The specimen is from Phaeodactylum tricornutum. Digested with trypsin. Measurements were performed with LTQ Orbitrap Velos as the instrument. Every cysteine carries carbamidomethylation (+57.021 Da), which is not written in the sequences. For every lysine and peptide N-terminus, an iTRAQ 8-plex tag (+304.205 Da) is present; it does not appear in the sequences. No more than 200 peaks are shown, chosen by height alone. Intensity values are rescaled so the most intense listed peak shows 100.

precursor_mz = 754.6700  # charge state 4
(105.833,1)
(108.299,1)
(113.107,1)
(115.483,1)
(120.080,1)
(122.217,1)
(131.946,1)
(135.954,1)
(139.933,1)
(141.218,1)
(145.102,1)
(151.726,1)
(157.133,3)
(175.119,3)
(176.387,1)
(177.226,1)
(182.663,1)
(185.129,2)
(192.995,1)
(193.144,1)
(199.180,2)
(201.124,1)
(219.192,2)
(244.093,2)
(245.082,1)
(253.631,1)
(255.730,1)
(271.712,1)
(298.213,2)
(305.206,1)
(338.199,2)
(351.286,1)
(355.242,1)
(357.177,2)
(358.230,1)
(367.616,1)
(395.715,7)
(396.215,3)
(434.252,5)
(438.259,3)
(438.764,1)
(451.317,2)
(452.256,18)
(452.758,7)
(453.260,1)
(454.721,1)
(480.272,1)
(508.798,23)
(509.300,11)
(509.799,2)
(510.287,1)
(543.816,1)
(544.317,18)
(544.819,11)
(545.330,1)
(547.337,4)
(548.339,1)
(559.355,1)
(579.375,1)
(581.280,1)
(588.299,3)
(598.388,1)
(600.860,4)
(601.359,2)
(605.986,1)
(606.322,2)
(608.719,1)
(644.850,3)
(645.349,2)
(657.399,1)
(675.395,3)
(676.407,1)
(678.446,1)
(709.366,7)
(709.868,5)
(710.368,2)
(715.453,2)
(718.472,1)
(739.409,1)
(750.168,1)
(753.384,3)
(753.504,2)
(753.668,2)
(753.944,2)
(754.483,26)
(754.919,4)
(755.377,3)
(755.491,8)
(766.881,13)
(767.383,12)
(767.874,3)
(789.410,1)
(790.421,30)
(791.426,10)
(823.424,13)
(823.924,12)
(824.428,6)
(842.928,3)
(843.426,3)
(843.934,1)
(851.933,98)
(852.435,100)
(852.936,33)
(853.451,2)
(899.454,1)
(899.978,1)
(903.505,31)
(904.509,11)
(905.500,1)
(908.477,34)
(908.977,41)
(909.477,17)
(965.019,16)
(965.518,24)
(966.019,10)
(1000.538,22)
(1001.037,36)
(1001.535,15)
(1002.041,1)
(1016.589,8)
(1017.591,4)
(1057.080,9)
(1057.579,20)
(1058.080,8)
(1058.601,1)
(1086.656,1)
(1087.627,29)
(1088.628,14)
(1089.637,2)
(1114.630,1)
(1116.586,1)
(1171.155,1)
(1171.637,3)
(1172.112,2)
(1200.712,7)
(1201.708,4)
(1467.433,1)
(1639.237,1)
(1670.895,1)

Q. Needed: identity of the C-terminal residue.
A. Residue: arginine (R).

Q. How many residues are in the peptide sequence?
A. Number of residues: 24.

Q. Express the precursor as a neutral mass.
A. It comes to 3014.651 Da, via (m/z − 1.00728) × 4.

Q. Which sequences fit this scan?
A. ELQDIIAILGIDELSEEDRLTVAR
How sure: 99%

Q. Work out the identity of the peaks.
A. tag reporter at 113.107, int. IA-CO at 157.133, y1+ at 175.119, int. IA at 185.129, int. LS at 201.124, int. QD at 244.093, int. IIA at 298.213, int. LQD at 357.177, y6++ at 358.230, b1+ at 434.252, y8++ at 480.272, b2+ at 547.337, b2+ M+1 at 548.339, y5+ at 559.355, y10++ at 588.299, y16+++ at 605.986, y16+++ M+1 at 606.322, y11++ at 644.850, y11++ M+1 at 645.349, b3+ at 675.395, y12++ at 709.366, y12++ M+1 at 709.868, y12++ M+2 at 710.368, y6+ at 715.453, precursor-H2O++++ at 750.168, y13++ at 766.881, y13++ M+1 at 767.383, b4+ at 790.421, b4+ M+1 at 791.426, y14++ at 823.424, y14++ M+1 at 823.924, y14++ M+2 at 824.428, y15-H2O++ at 842.928, y15-NH3++ at 843.426, y15-NH3++ M+1 at 843.934, y15++ at 851.933, y15++ M+1 at 852.435, y15++ M+2 at 852.936, b5+ at 903.505, b5+ M+1 at 904.509, y16++ at 908.477, y16++ M+1 at 908.977, y16++ M+2 at 909.477, y17++ at 965.019, y17++ M+1 at 965.518, y17++ M+2 at 966.019, y18++ at 1000.538, y18++ M+1 at 1001.037, y18++ M+2 at 1001.535, y18++ M+3 at 1002.041, b6+ at 1016.589, b6+ M+1 at 1017.591, y19++ at 1057.080, y19++ M+1 at 1057.579, y19++ M+2 at 1058.080, b7+ at 1087.627, b7+ M+1 at 1088.628, b7+ M+2 at 1089.637, b8+ at 1200.712, b8+ M+1 at 1201.708